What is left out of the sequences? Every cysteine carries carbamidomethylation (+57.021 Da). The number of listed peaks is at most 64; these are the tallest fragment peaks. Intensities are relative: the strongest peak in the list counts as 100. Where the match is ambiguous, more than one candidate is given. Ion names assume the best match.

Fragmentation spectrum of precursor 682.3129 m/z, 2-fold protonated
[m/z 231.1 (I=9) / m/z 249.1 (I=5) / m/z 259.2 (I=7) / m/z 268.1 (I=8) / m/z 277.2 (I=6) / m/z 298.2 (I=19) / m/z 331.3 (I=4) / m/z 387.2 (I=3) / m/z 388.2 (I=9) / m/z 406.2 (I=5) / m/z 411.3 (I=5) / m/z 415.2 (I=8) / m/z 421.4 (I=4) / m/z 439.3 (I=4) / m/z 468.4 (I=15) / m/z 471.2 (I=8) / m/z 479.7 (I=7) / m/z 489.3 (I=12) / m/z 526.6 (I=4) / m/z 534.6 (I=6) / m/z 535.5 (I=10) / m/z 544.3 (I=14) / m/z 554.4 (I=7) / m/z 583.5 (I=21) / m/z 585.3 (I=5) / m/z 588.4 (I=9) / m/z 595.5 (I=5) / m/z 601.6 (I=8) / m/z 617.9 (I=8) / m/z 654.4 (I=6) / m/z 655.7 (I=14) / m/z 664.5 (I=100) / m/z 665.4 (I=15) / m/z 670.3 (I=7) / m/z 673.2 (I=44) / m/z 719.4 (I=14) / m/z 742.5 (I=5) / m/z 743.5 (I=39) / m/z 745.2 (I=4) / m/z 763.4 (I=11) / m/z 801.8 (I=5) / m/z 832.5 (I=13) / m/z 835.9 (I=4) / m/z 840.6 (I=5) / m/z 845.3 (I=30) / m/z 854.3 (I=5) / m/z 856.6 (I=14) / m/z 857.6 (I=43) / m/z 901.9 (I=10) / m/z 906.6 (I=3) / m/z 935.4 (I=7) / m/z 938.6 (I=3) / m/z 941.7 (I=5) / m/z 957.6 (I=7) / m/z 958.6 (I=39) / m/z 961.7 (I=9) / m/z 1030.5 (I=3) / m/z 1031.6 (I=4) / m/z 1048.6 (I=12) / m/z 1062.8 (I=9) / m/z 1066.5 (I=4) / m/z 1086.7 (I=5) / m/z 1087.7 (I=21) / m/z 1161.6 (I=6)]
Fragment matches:
ion	m/z
y2 +LR[Label:13C(6)15N(4)]	298.2
y3 +I	411.3
y4 +G	468.4
y5 +D	583.5
y6 +C	743.5
y7 +N	857.6
y8 +T	958.6
y9 +E	1087.7
y9²⁺	544.3
b2 +EF	277.2
b3 +E	406.2
b9	1066.5
y7-NH3	840.6
y8-NH3	941.7
y9-H2O²⁺	535.5
b2-H2O	259.2
b3-H2O	388.2
b4-H2O	489.3
b6-H2O	763.4
b8-H2O	935.4
b9-H2O	1048.6
b10-H2O	1161.6
a2	249.1
p-H2O²⁺	673.2
Top candidate: EFETNCDGILR[Label:13C(6)15N(4)] [0.99]
Modifications: a heavy SILAC label on R11
Precursor mass error: -0.1 ppm
Intensity explained: 48%
Bond coverage: 8 of 10
Source protein: Uncharacterized protein (NWMN_0632, A0A0H3K7D8)
Neutral mass: 1362.611 Da
Order taken from the database: E1-F2, L10-R11

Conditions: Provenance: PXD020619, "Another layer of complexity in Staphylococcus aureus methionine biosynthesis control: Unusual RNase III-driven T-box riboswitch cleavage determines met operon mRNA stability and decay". Taxonomy: Staphylococcus aureus subsp. aureus str. Newman. Sample conditions: strain: Newman; material: cells; medium: chemically defined medium without methionine; treatment: methionine addition after methionine deprivation; dose: 10 mM methionine. enzyme=trypsin. The fragment scans are low resolution (about ±0.5 m/z).